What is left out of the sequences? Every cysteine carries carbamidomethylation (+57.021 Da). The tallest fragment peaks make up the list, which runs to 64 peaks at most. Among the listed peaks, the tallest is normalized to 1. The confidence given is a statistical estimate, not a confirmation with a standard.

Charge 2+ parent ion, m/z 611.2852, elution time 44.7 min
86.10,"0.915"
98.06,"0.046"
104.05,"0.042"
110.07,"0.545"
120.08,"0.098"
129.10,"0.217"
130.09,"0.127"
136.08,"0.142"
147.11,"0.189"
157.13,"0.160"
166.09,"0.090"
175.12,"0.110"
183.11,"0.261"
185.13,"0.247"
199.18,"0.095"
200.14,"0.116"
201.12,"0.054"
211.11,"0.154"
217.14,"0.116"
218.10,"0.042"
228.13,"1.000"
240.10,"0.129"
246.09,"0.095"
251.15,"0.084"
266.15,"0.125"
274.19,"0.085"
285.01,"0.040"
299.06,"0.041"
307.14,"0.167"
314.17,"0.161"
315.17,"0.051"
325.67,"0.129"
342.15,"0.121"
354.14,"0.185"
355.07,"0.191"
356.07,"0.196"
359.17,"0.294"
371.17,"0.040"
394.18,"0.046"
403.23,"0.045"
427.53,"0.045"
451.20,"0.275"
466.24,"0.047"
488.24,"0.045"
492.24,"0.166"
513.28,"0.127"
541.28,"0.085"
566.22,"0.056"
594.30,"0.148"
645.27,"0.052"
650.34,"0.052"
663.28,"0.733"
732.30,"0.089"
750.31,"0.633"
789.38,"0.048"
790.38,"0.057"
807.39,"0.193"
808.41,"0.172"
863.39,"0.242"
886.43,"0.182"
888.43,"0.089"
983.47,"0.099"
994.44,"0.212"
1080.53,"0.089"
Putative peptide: LNMLSPDGSCK (99%)
Precursor mass error: +2.4 ppm | Bonds covered: 9 of 10 | Order not fixed by the main ion series: L1-N2
Annotated peaks:
b2	228.13
imm(L/I)	86.10
y6	663.28
y7	750.31
b3	359.17
y4	451.20
int LS-H2O	183.11
y8	863.39
y1-H2O	129.10
y9	994.44
y1	147.11
y2	307.14
b2-NH3	211.11
y1-NH3	130.09
b3-NH3	342.15
a2	200.14
int NM	246.09
y7-H2O	732.30
b5-H2O	541.28
y5	566.22
int LS	201.12
y6-H2O	645.27
y3	394.18
int NM-CO	218.10
imm(M)	104.05

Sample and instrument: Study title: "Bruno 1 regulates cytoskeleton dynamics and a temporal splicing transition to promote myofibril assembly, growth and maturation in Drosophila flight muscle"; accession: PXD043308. The sample was taken from Drosophila melanogaster. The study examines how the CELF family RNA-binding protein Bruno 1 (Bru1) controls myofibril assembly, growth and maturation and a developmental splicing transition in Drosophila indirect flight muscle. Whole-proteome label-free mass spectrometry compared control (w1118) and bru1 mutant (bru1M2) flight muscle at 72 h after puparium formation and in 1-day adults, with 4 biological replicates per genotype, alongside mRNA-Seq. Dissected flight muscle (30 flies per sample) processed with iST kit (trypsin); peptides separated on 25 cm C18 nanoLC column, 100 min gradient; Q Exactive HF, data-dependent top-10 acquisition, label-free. Experimental condition: material: flight muscle. Protein digestion was performed with trypsin. Spectra were recorded on Q Exactive HF using HCD fragmentation.